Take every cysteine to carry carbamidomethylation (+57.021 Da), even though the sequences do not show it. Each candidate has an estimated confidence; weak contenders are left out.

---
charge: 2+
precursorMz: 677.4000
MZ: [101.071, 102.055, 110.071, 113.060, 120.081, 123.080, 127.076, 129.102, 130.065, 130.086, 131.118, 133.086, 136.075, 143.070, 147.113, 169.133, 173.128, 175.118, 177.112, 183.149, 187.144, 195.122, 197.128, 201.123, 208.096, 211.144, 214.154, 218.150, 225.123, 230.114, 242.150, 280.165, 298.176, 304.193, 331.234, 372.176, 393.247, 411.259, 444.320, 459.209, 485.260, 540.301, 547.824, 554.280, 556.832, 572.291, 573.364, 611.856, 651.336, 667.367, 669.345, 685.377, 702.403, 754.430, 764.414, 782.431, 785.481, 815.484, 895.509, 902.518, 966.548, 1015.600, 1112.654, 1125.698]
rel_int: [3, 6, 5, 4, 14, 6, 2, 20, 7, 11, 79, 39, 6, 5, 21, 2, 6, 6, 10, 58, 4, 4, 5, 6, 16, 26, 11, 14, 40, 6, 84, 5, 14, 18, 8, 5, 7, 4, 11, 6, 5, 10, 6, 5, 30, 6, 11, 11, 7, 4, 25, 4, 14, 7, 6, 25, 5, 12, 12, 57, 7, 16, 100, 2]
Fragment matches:
- y1 +K, 147.113
- y2 +A, 218.150
- y3 +L, 331.234
- y4 +L, 444.320
- y5 +E, 573.364
- y6 +E, 702.403
- y7 +L, 815.484
- y8 +S, 902.518
- y9 +L, 1015.600
- y10 +P, 1112.654
- y10 2+, 556.832
- b2 +IQ, 242.150
- y1-H2O, 129.102
- y1-NH3, 130.086
- y2-NH3, 201.123
- y6-NH3, 685.377
- y10-H2O 2+, 547.824
- y11-H2O 2+, 611.856
- b2-NH3, 225.123
- b7-NH3, 764.414
- a2, 214.154
- PL-CO internal, 183.149
- PL internal, 211.144
- PLS-H2O internal, 280.165
- PLS internal, 298.176
- LEE internal, 372.176
- PLSL internal, 411.259
- SLEE internal, 459.209
- LEEL internal, 485.260
- PLSLE internal, 540.301
- PLSLEE internal, 669.345
- imm(Q), 101.071
- imm(E), 102.055
Peptide call: IQPLSLEELLAK, probability 99%
Modifications: none | Explained intensity: 66% | Cleavages seen: 10 of 11 | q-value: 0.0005

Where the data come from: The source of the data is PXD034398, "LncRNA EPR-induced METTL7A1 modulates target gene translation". The origin of the sample is Mus musculus. enzyme=trypsin. Measurements were performed with Q Exactive as the instrument.